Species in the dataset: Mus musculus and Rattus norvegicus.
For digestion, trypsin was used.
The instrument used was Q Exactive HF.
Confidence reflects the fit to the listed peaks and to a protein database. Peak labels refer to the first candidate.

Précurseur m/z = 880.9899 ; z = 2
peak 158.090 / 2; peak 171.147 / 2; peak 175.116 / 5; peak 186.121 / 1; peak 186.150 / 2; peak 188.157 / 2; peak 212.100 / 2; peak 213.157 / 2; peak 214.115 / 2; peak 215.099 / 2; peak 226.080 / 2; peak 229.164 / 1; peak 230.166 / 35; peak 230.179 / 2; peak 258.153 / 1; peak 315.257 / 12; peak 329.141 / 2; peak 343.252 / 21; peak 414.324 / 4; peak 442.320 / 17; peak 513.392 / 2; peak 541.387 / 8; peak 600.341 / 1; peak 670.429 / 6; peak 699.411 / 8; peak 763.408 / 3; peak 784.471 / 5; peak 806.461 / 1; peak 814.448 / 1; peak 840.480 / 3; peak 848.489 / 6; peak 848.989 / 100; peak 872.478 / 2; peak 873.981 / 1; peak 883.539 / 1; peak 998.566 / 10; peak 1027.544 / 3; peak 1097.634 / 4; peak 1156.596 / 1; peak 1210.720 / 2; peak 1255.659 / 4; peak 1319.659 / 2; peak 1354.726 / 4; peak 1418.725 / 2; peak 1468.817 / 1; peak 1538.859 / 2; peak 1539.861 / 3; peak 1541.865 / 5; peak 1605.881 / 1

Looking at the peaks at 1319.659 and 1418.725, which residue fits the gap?
Delta = 99.066; match: valine (V) (residue mass 99.068).

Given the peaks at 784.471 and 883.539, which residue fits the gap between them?
Gap: 99.068 | Match: valine (V) | Residue mass: 99.068

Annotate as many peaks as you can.
175.116 [y1 +R], 763.408 [y6], 1319.659 [y11], 1418.725 [y12 +V], 343.252 [b1 +[+229.1629]-L], 442.320 [b2 +V], 541.387 [b3 +V], 670.429 [b4 +E], 784.471 [b5 +N], 883.539 [b6 +V], 998.566 [b7 +D], 1097.634 [b8 +V], 1210.720 [b9 +L], 158.090 [y1-NH3], 258.153 [y2-CH4SO], 600.341 [y5-CH4SO], 699.411 [y6-CH4SO], 1027.544 [y9-CH4SO], 1255.659 [y11-CH4SO], 1354.726 [y12-CH4SO], 315.257 [a1], 414.324 [a2], 513.392 [a3], 848.989 [parent-CH4SO(2+)], 872.478 [parent-NH3(2+)], 329.141 [int NVD], 230.166 [intact tag]

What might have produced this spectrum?
[+229.1629]-LVVENVDVLTQM[+15.9949]R
Estimated confidence: very high, 99%

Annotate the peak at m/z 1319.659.
The ion at m/z 1319.659 is y11, corresponding to the last 11 residues (VENVDVLTQMR), charge 1+.

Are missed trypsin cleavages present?
Missed sites: 0.

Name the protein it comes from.
Nck-associated protein 1 (Nckap1, P28660, Mus musculus), residues 869 to 881 (not unique: other genes encoding it, 1).